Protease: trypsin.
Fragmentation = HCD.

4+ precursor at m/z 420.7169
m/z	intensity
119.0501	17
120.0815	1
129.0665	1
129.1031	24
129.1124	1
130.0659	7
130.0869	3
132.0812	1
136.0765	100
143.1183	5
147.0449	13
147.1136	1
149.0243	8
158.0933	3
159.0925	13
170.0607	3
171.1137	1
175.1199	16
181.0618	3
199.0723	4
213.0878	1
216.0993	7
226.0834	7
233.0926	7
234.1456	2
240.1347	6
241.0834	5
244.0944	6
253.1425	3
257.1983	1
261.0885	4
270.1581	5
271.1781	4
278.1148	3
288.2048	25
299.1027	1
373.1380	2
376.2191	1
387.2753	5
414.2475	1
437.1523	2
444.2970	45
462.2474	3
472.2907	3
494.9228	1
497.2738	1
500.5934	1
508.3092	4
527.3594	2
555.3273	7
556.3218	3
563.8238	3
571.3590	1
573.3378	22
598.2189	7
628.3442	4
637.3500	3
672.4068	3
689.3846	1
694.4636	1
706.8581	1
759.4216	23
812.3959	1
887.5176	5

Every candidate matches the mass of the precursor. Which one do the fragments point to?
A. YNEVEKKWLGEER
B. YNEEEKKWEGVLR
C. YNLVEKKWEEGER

B. Tally of matched b and y ions: 3 for A, 10 for B and 2 for C.

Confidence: firm
Ion assignments: immonium Y = 136.0765, y1-NH3 = 158.0933, immonium W = 159.0925, y1 = 175.1199, internal NE-CO = 216.0993, internal NE-H2O = 226.0834, internal NE = 244.0944, internal KK = 257.1983, b2-NH3 = 261.0885, y2-NH3 = 271.1781, b2 = 278.1148, y2 = 288.2048, internal NEE = 373.1380, y3 = 387.2753, y4 = 444.2970, y8++ = 508.3092, y5-H2O = 555.3273, y9-H2O++ = 563.8238, y5 = 573.3378, y10-H2O++ = 628.3442, y10++ = 637.3500, y6 = 759.4216, y7 = 887.5176